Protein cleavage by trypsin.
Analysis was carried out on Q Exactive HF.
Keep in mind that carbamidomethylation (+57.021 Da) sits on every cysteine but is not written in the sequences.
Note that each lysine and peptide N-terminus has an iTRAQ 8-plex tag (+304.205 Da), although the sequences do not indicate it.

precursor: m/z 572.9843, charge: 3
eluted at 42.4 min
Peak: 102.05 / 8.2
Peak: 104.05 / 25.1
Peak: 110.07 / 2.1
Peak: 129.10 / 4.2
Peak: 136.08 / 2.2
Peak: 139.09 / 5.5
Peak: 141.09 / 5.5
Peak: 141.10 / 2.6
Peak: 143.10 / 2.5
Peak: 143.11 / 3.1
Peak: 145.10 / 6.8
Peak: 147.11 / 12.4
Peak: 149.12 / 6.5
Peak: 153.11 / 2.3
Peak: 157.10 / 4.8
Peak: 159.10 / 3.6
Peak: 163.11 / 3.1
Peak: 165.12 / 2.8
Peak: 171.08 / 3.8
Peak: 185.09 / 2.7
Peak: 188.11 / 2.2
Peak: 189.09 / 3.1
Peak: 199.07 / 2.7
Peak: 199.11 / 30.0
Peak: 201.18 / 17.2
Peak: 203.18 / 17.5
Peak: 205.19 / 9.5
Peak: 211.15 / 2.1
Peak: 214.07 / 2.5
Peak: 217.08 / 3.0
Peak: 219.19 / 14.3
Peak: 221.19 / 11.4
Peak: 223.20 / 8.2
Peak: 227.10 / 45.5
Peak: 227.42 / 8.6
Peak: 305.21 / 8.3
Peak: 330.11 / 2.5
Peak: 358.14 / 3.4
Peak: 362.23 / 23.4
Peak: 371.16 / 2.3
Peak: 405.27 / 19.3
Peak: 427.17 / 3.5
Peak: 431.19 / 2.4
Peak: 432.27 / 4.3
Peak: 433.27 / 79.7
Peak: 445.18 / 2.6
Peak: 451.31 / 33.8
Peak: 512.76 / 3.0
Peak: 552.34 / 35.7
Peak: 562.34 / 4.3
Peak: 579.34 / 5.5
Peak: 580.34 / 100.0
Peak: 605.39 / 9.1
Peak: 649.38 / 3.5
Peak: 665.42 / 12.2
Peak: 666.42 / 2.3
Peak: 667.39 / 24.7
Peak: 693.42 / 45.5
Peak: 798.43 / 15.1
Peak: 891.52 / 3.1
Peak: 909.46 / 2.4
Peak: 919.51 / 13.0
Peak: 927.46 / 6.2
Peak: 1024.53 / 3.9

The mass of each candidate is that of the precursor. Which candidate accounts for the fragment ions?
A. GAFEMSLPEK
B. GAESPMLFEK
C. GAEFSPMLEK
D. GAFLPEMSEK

Candidate D.

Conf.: high
Assigned peaks: y1+ at 451.31, y3+ at 667.39, y4+ at 798.43, y5+ at 927.46, y6+ at 1024.53, y6++ at 512.76, b1+ at 362.23, b2+ at 433.27, b3+ at 580.34, b4+ at 693.42, b6+ at 919.51, y2-H2O+ at 562.34, y3-H2O+ at 649.38, y5-H2O+ at 909.46, a2+ at 405.27, a3+ at 552.34, a4+ at 665.42, a6+ at 891.52, int(SE-H2O) at 199.07, int(PE-CO) at 199.11, int(SE) at 217.08, int(PE) at 227.10, immonium E at 102.05, immonium M at 104.05, tag ion at 305.21